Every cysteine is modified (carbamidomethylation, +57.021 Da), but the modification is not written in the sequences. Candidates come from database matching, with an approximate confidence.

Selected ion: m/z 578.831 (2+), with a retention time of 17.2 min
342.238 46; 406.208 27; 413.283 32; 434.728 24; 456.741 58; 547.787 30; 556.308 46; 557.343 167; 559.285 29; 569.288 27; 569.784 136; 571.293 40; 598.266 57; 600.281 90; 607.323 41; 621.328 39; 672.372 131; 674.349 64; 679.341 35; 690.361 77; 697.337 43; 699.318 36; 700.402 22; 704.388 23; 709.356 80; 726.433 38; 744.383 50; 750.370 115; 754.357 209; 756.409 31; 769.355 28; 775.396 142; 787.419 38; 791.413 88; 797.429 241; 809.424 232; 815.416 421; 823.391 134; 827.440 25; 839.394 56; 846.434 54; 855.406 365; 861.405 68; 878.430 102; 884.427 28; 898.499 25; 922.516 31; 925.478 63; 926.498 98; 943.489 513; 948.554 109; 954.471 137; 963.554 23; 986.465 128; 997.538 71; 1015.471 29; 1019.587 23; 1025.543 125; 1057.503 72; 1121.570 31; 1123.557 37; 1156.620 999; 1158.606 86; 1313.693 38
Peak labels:
342.238  y3 +PLL
413.283  y4 +A
948.554  y9
1019.587  y10 +A
556.308  b5
744.383  b7 +TS
815.416  b8 +A
456.741  b9^2 +P
1025.543  b10 +L
787.419  a8
Potential peptides: {"HAPIHTSAPLL": "fairly confident"}
PTMs: none
Molecular formula: C53H85N15O14
Calculated mass: 1155.6400 Da
Cleavages seen: 7 of 10
Protein: ATP synthase subunit beta (AM587_10013144, W2GK80)
Protein positions: 131-141
Neutral mass: 1155.647 Da
Peptide ends: one end was not made by the enzyme
Order taken from the database: P3-H5, T6-S7

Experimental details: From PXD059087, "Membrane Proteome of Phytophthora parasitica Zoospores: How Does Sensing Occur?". This sample is of Phytophthora nicotianae origin. Sample details: material: zoospore flagella membrane fraction; time: zoospore stage; medium: V8 liquid medium, then 2% water agar for 7 days, zoospores released in water; extract: membrane-enriched (Mem-PER), SDS-PAGE gel band in-gel tryptic digest. Protease: trypsin. The peptides were measured on timsTOF Pro.